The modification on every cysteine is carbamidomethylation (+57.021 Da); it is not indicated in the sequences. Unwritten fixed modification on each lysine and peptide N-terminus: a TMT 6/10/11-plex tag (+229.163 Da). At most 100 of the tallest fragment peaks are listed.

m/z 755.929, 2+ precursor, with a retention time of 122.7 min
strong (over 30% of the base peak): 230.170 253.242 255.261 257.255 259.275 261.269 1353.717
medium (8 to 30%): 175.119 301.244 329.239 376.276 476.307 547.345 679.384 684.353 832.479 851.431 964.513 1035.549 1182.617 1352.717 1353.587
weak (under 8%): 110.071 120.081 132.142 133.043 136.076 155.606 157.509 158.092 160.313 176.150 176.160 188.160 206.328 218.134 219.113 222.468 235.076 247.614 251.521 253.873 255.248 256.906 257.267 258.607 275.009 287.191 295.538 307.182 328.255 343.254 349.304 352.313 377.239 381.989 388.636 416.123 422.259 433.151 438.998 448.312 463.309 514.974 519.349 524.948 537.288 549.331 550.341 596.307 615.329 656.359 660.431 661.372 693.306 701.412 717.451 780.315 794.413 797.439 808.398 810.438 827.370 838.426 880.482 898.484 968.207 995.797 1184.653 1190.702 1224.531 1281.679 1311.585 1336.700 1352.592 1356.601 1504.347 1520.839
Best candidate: VFAIGDESSK (confidence 99%)
Modified residues: only the fixed ones | Formula: C62[13C]8H113N13[15N]2O21 | Precursor neutral mass: 1509.843 Da | Order not fixed by the main ion series: none
Matched peaks:
intact tag	230.170
b3	547.345
y6	851.431
a1	301.244
b2	476.307
y9	1182.617
b1	329.239
b6	832.479
y7	964.513
y4	679.384
y1	376.276
y8	1035.549
b4	660.431
y3	550.341
a3	519.349
y2	463.309
Imm-F	120.081
a2	448.312
y5	794.413
y4-H2O	661.372
b5	717.451
Probable second peptide in the scan: GYSFITYCDR, 2+, precursor 755.86. Ions: y1 175.119, b3 537.288, b4 684.353, b5 797.439, y6 827.370, b6 898.484, y9 1224.531

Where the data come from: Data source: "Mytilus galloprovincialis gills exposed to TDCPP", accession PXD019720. The origin of the sample is Mytilus galloprovincialis. Conditions of this sample: run type: fraction series; material: gills; mixed conditions: control, solvent control (acetone) and TDCPP 10 µg/L at 7 and 28 days; extract: high pH reversed-phase peptide fraction; fraction: fraction 5. Protease for the digest: trypsin. Instrument for these spectra: LTQ Orbitrap Elite.